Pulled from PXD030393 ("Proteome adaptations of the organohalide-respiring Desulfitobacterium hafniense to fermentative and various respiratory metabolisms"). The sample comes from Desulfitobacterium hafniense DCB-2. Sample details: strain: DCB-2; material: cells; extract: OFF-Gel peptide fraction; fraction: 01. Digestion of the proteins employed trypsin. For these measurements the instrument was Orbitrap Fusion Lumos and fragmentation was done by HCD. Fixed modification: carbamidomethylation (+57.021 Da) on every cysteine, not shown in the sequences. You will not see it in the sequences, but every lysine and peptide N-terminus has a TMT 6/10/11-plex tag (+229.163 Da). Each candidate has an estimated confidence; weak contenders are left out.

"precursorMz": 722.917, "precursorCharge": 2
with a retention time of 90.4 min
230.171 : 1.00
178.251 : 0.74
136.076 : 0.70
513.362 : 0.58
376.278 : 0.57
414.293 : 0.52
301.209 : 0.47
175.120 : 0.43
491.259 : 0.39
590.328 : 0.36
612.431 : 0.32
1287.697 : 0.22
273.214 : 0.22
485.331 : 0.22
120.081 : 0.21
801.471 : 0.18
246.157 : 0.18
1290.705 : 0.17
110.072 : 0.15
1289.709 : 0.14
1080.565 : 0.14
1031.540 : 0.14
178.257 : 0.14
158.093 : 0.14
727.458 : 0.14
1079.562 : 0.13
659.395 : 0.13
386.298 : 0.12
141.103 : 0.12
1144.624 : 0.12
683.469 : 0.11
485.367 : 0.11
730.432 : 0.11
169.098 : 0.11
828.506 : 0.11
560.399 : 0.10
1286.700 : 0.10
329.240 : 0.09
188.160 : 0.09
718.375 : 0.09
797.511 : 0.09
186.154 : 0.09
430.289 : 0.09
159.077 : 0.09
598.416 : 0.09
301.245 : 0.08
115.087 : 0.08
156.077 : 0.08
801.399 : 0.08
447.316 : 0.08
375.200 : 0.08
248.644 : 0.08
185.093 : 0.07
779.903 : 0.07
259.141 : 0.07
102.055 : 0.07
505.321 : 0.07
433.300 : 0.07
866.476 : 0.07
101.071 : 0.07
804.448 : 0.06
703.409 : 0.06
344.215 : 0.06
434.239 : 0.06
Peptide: AIAIETLEEAR
Certainty: 99%
PTMs: only the fixed ones
Bonds covered: 9 of 10
Protein match: 4-hydroxy-3-methylbut-2-enyl diphosphate reductase (ispH, B8G2Q3)
Location: 135-145
Protein's organism: Desulfitobacterium hafniense
Measured neutral mass: 1443.819 Da
Residues the ladder does not order: L7-E8
Ion assignments:
230.171 : 1.00 [intact tag]
178.251 : 0.74 [?]
136.076 : 0.70 [?]
513.362 : 0.58 [?]
376.278 : 0.57 [?]
414.293 : 0.52 [b2]
301.209 : 0.47 [b1]
175.120 : 0.43 [y1]
491.259 : 0.39 [?]
590.328 : 0.36 [?]
612.431 : 0.32 [?]
1287.697 : 0.22 [?]
273.214 : 0.22 [a1]
485.331 : 0.22 [b3]
120.081 : 0.21 [?]
801.471 : 0.18 [?]
246.157 : 0.18 [y2]
1290.705 : 0.17 [?]
110.072 : 0.15 [?]
1289.709 : 0.14 [?]
1080.565 : 0.14 [?]
1031.540 : 0.14 [y9]
178.257 : 0.14 [?]
158.093 : 0.14 [y1-NH3]
727.458 : 0.14 [b5]
1079.562 : 0.13 [?]
659.395 : 0.13 [?]
386.298 : 0.12 [a2]
141.103 : 0.12 [?]
1144.624 : 0.12 [y10]
683.469 : 0.11 [?]
485.367 : 0.11 [?]
730.432 : 0.11 [?]
169.098 : 0.11 [?]
828.506 : 0.11 [b6]
560.399 : 0.10 [?]
1286.700 : 0.10 [?]
329.240 : 0.09 [?]
188.160 : 0.09 [?]
718.375 : 0.09 [y6]
797.511 : 0.09 [?]
186.154 : 0.09 [?]
430.289 : 0.09 [?]
159.077 : 0.09 [?]
598.416 : 0.09 [b4]
301.245 : 0.08 [?]
115.087 : 0.08 [?]
156.077 : 0.08 [?]
801.399 : 0.08 [?]
447.316 : 0.08 [?]
375.200 : 0.08 [y3]
248.644 : 0.08 [?]
185.093 : 0.07 [?]
779.903 : 0.07 [?]
259.141 : 0.07 [?]
102.055 : 0.07 [imm E]
505.321 : 0.07 [?]
433.300 : 0.07 [?]
866.476 : 0.07 [?]
101.071 : 0.07 [?]
804.448 : 0.06 [?]
703.409 : 0.06 [?]
344.215 : 0.06 [?]
434.239 : 0.06 [?]